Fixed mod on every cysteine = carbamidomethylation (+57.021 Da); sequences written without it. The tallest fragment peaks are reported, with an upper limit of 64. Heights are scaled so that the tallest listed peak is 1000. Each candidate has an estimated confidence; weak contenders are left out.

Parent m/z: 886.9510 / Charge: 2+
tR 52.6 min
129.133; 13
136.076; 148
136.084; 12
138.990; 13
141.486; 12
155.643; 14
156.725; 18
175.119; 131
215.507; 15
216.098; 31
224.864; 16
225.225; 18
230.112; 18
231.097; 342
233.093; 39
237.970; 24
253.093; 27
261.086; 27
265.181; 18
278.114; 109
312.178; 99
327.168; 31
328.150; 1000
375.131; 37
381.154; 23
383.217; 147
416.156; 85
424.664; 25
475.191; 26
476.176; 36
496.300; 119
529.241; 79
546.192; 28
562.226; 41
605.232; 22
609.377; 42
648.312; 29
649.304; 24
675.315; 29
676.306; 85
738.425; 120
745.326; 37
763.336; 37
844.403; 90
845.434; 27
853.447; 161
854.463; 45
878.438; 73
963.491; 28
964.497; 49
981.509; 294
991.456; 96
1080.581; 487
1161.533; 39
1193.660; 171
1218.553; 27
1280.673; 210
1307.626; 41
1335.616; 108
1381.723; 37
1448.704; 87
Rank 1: YNNTSIVQDEILAHR
Confidence in the match: confident
PTMs: none
Calculated monoisotopic mass: 1771.8853 Da
Error: +1.2 ppm
Explained intensity: 50%
Neutral mass: 1771.887 Da
Order not shown by the fragments: Y1-N2
Identified fragments: immonium Y 136.076 | y(1) 175.119 | int. NT 216.098 | b(2)-NH3 261.086 | b(2) 278.114 | y(2) 312.178 | b(3)-NH3 375.131 | y(3) 383.217 | b(4)-H2O 475.191 | b(4)-NH3 476.176 | y(4) 496.300 | b(5)-H2O 562.226 | y(5) 609.377 | b(6)-H2O 675.315 | y(6) 738.425 | y(7) 853.447 | prec-NH3 2+ 878.438 | y(8)-H2O 963.491 | y(8)-NH3 964.497 | y(8) 981.509 | y(9) 1080.581 | y(10) 1193.660 | y(11) 1280.673 | y(12) 1381.723

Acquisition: Organism: Homo sapiens. Fragmentation = HCD.